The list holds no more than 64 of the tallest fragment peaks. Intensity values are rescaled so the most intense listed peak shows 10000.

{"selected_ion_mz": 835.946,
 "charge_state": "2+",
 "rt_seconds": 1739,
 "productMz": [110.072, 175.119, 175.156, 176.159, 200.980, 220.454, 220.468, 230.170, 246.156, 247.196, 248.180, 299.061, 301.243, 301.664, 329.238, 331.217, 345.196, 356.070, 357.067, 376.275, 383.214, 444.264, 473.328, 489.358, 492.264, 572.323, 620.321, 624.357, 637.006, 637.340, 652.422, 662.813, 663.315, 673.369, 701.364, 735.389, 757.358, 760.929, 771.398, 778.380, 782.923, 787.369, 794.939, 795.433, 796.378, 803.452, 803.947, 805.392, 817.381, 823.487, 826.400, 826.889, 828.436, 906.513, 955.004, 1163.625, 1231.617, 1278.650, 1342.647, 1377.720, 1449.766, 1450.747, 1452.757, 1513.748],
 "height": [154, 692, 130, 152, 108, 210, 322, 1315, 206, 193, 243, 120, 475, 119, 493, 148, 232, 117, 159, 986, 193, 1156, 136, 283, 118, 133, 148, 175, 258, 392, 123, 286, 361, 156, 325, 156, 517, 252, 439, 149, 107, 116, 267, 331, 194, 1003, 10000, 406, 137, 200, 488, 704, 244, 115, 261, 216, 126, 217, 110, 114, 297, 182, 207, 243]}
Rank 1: (+229.16)-VDQEM(+15.99)GNYLK(+229.16), probability 0.99
Mods: a TMT 6/10/11-plex tag on the N-terminus, oxidation on M5 and a TMT 6/10/11-plex tag on K10 | Intensity explained: 58% | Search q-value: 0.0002 | Protein's organism: Oceanidesulfovibrio marinus
Fragment annotation: 803.947 is parent-CH4SO^2+; 230.170 is tag ion; 444.264 is b2; 376.275 is y1; 329.238 is b1; 301.243 is a1; 663.315 is y9-NH3^2+; 701.364 is b4; 489.358 is y2; 1278.650 is y9-CH4SO; 1163.625 is y8-CH4SO; 823.487 is y5; 673.369 is a4; 572.323 is b3; 1231.617 is b9-CH4SO; 652.422 is y3; 1342.647 is y9

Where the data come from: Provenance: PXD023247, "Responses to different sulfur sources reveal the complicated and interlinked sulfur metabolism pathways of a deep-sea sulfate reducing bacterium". The sample was obtained from Oceanidesulfovibrio marinus. Sample details: run type: fraction series; strain: CS1; material: cells. Digestion protease: trypsin. The fragmentation method was HCD, and the measurements were made on Q Exactive Plus.